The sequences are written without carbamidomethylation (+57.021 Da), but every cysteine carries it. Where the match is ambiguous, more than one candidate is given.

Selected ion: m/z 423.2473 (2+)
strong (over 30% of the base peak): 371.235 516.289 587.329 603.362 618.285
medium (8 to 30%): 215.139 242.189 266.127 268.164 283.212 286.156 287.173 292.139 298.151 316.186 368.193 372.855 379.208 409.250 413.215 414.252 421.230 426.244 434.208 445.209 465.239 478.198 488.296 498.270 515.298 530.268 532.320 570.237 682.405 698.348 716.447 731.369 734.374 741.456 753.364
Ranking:
1. ELAAWKK - 95%
Molecular formula: C40H64N10O10; Monoisotopic mass: 844.4807 Da; Intensity explained: 20%; Bond coverage: 3 of 6; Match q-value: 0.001
Annotation: a2+ (215.139) | y4-NH3+ (515.298) | y4+ (532.320) | y5+ (603.362) | y6+ (716.447)

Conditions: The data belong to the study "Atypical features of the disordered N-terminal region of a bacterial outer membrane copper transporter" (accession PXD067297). The material is from Caulobacter vibrioides NA1000. Proteins were cut into peptides with trypsin. MS/MS acquired on timsTOF Pro.